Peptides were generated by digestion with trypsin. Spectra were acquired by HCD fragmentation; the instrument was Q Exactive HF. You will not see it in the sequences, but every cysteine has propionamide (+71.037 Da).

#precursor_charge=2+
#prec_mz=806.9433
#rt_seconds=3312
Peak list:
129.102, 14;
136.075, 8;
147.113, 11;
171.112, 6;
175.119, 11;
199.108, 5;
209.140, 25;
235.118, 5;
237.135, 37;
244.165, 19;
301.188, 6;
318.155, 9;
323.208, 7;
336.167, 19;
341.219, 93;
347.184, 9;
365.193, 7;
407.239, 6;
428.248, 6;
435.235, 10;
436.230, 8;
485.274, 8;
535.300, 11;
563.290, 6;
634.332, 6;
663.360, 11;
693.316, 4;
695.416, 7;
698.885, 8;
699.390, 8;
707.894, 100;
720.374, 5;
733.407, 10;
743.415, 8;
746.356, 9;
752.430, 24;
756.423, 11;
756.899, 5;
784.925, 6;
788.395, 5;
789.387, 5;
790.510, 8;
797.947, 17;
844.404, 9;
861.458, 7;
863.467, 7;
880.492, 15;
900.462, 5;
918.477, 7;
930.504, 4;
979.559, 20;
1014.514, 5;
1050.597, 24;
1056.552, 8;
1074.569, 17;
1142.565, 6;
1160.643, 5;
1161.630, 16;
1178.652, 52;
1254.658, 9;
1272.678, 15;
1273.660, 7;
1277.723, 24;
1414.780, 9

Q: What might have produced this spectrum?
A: TPHVQAVQGPLGSPPK (confidence 99%)

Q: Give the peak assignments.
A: y14^2+ 707.894, y3 341.219, y12 1178.652, int HV 237.135, int HV-CO 209.140, y8 752.430, y11 1050.597, y13 1277.723, y10 979.559, b3 336.167, y2 244.165, parent-H2O^2+ 797.947, y12-NH3 1161.630, y9 880.492, b13 1272.678, y1-H2O 129.102, y1 147.113, a5 535.300, y15^2+ 756.423, b4 435.235, b7 733.407, b13-H2O 1254.658, b3-H2O 318.155, y14 1414.780, int HVQA 436.230, y5 485.274, y14-H2O^2+ M+1 699.390, y14-H2O^2+ 698.885, int HVQ 365.193, y7 695.416, y9-NH3 863.467, y3-H2O 323.208, b8 861.458, b9 918.477, b5 563.290, b6 634.332, a2 171.112, y4 428.248, a4 407.239, b2 199.108, y12-H2O 1160.643, int PH 235.118, b9-H2O 900.462